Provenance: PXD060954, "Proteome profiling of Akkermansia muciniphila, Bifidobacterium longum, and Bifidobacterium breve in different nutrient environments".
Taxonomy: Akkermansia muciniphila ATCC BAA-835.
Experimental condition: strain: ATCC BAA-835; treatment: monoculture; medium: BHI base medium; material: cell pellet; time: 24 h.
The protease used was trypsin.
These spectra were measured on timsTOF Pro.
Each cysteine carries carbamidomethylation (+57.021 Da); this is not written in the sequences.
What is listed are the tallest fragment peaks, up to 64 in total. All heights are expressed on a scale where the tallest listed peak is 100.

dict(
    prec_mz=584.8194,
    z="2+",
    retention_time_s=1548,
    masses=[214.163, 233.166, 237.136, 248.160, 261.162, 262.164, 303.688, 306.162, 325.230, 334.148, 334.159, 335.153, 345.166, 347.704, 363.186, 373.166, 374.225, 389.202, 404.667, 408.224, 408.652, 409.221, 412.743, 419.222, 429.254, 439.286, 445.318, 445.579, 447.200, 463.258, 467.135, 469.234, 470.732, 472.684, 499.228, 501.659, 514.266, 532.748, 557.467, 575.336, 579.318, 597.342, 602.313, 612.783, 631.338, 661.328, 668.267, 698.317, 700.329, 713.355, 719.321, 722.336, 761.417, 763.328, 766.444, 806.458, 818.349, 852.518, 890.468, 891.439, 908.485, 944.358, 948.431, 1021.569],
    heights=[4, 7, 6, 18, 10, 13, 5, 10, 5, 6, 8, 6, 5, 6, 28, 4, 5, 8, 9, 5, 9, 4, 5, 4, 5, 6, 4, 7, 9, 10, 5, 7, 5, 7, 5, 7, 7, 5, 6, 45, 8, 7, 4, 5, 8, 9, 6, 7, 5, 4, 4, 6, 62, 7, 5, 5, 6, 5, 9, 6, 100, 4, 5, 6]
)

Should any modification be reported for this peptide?
Negative.

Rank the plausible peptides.
* FIFWLVDTK: firm

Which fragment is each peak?
248.160  y2
363.186  y3
575.336  y5
761.417  y6
908.485  y7
1021.569  y8
261.162  b2
408.224  b3
806.458  b6
890.468  y7-H2O
233.166  a2
514.266  WLVD internal

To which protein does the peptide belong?
Thioredoxin family protein (Amuc_0852, B2UQF0), residues 98 to 106.